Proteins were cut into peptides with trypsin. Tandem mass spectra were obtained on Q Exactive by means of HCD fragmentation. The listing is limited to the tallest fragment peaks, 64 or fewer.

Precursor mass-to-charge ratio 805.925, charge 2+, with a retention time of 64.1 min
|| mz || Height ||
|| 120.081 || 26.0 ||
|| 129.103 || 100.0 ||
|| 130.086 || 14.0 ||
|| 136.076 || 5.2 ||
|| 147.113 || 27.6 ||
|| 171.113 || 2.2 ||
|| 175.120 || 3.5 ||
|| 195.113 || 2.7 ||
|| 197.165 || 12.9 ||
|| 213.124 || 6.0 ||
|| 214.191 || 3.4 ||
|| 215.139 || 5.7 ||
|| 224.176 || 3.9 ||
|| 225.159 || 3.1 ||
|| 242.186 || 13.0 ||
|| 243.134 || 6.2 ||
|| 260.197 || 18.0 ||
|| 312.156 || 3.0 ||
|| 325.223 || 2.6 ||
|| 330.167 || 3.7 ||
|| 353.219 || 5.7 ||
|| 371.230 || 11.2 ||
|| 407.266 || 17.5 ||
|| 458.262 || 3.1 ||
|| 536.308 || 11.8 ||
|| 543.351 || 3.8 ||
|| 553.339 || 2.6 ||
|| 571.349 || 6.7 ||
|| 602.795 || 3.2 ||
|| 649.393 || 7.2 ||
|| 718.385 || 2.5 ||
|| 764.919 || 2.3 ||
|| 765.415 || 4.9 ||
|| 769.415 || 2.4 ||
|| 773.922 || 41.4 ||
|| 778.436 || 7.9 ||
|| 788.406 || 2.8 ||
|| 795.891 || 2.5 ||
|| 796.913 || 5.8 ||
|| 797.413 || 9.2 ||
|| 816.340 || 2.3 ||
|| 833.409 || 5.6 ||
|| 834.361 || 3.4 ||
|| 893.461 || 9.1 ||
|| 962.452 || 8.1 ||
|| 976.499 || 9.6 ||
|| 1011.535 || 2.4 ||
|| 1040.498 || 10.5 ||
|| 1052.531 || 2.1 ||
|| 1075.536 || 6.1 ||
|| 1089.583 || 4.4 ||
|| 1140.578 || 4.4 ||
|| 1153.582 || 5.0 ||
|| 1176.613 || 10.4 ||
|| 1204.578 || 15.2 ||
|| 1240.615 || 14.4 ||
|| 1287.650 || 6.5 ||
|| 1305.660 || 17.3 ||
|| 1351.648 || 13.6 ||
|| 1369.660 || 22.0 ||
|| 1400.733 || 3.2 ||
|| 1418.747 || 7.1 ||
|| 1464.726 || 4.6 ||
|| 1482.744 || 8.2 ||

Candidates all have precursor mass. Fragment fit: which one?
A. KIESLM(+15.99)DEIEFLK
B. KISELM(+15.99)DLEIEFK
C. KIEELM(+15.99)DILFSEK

Best fit: A

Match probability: 0.99
Ions assigned:
120.081	imm. F
129.103	y1-H2O
130.086	y1-NH3
147.113	y1
214.191	a2
215.139	int IE-CO
224.176	b2-H2O
225.159	b2-NH3
242.186	b2
243.134	int IE
260.197	y2
312.156	int IES-H2O
330.167	int IES
353.219	b3-H2O
371.230	b3
407.266	y3
458.262	b4
536.308	y4
543.351	a5
553.339	b5-H2O
571.349	b5
602.795	b10(2+)
649.393	y5
718.385	b6
769.415	b7-CH4SO
773.922	prec-CH4SO(2+)
778.436	y6
796.913	prec-H2O(2+)
797.413	prec-NH3(2+)
833.409	b7
893.461	y7
962.452	b8
976.499	y8-CH4SO
1011.535	b9-CH4SO
1040.498	y8
1075.536	b9
1089.583	y9-CH4SO
1140.578	b10-CH4SO
1153.582	y9
1176.613	y10-CH4SO
1204.578	b10
1240.615	y10
1287.650	b11-CH4SO
1305.660	y11-CH4SO
1351.648	b11
1369.660	y11
1400.733	b12-CH4SO
1418.747	y12-CH4SO
1464.726	b12
1482.744	y12